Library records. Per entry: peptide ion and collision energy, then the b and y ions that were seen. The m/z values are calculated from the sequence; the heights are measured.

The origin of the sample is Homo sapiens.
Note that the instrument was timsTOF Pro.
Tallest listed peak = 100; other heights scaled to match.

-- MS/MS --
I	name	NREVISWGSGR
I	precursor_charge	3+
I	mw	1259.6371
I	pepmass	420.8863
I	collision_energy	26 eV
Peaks
271.151;44.0 b2
319.172;26.8 y3
350.193;36.7 b6(2+)
376.194;100.0 y4
400.194;78.6 b3
499.262;83.9 b4
562.273;69.2 y5
612.346;41.0 b5
649.305;42.6 y6
699.378;34.9 b6
762.389;26.8 y7

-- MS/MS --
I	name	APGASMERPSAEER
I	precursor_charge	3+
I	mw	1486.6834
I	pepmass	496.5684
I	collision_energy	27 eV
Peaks
304.162;57.1 y2
422.717;85.7 y7(2+)
487.239;64.3 y8(2+)
591.273;44.4 y5
596.275;69.8 y10(2+)
631.793;72.2 y11(2+)
660.304;96.8 y12(2+)
688.326;100.0 y6
708.830;35.7 y13(2+)
844.427;51.6 y7
973.470;24.6 y8
984.457;35.7 b10

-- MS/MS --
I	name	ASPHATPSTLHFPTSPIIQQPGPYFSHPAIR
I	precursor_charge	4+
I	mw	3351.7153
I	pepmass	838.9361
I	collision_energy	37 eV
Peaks
283.140;23.7 b6(2+)
393.188;24.3 b4
414.230;15.5 y7(2+)
456.293;13.5 y4
464.225;22.8 b5
495.761;23.7 y8(2+)
544.288;34.5 y9(2+)
550.778;20.8 b11(2+)
565.273;19.6 b6
572.799;29.8 y10(2+)
593.352;19.3 y5
621.325;100.0 y11(2+)
624.312;39.5 b12(2+)
680.384;14.0 y6
685.354;36.8 y12(2+)
749.358;16.4 b8
749.383;14.3 y13(2+)
766.878;34.2 b15(2+)
805.926;21.6 y14(2+)
815.405;24.9 b16(2+)
827.452;14.0 y7
871.947;44.1 b17(2+)
910.994;23.1 y16(2+)
928.489;22.8 b18(2+)
963.489;29.0 b10
990.516;9.9 y8
992.518;14.0 b19(2+)
1053.560;29.8 y19(2+)
1056.547;19.0 b20(2+)
1087.568;20.2 y9
1100.548;9.1 b11
1105.074;27.5 b21(2+)
1127.094;18.1 y20(2+)
1144.590;13.2 y10
1241.643;39.5 y11
1247.617;7.0 b12
1369.701;19.3 y12

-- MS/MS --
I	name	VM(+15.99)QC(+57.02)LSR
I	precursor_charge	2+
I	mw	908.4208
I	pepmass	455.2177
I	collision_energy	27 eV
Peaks
375.235;43.8 y3
535.200;38.3 b4
535.266;18.8 y4
663.324;100.0 y5
810.360;79.7 y6

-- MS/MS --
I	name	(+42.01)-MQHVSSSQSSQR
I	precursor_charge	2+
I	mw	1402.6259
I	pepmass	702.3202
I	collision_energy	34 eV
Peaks
302.117;41.1 b2
390.210;12.2 y3
439.176;92.2 b3
477.242;18.2 y4
538.244;100.0 b4
605.300;27.0 y5
625.276;38.2 b5
692.332;21.9 y6
712.308;13.7 b6
779.364;72.9 y7
866.396;80.4 y8
965.465;52.6 y9
1102.524;30.0 y10

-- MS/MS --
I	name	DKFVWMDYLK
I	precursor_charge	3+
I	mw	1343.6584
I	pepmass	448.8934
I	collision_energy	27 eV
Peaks
260.197;65.2 y2
391.198;42.8 b3
490.266;42.8 b4
538.287;100.0 y4
669.328;58.9 y5

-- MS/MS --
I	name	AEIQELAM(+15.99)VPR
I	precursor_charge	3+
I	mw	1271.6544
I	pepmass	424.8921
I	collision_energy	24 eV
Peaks
201.087;59.0 b2
259.641;69.2 y4(2+)
272.172;44.9 y2
314.171;85.9 b3
371.240;37.8 y3
442.230;64.1 b4
518.276;42.3 y4
571.272;100.0 b5
589.313;45.5 y5
684.356;46.1 b6
702.397;43.6 y6
755.393;30.8 b7
831.439;25.0 y7

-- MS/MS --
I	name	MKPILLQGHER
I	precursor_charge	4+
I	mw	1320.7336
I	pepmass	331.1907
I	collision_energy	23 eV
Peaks
260.143;39.5 b2
304.162;35.7 y2
313.654;100.0 y5(2+)
441.220;42.7 y3
483.280;62.2 y8(2+)
498.242;34.1 y4
626.300;42.2 y5
739.385;35.1 y6

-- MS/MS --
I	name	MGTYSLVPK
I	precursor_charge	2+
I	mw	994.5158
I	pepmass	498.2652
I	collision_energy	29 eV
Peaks
244.166;100.0 y2
290.117;44.3 b3
343.234;32.2 y3
540.212;15.7 b5
543.350;61.4 y5
653.296;63.6 b6
706.413;68.6 y6
807.461;61.4 y7
864.483;41.4 y8